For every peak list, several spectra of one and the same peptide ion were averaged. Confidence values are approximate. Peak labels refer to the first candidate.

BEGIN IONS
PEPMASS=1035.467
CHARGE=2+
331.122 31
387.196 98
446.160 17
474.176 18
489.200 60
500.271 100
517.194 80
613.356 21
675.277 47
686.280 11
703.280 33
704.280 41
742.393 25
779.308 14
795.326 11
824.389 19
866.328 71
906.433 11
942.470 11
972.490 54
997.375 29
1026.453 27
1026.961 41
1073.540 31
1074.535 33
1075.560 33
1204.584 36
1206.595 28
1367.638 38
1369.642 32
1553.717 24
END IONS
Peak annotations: 387.196 -> y3 +PDR | 500.271 -> y4 +L | 613.356 -> y5 +L | 742.393 -> y6 +E | 972.490 -> y8 +TE | 1073.540 -> y9 +T | 1204.584 -> y10 +M | 1367.638 -> y11 +Y | 1553.717 -> y12 +W | 331.122 -> b4 | 517.194 -> b5 +W | 703.280 -> b6 +W | 866.328 -> b7 +Y | 997.375 -> b8 +M | 489.200 -> a5 | 675.277 -> a6 | 1026.453 -> precursor-H2O 2+ | 1026.961 -> precursor-NH3 2+ | 1074.535 -> y9 13C
Sequences that fit:
#1 GSDAWWYMTTEELLPDR: 0.99
PTMs: none
Theoretical neutral mass: 2068.9200 Da
Cleavages seen: 10 of 16
Stretches of unproven order: G1-A4, T10-E11, P15-R17

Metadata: Material from Zea mays was analysed. Fragmentation mode: CID.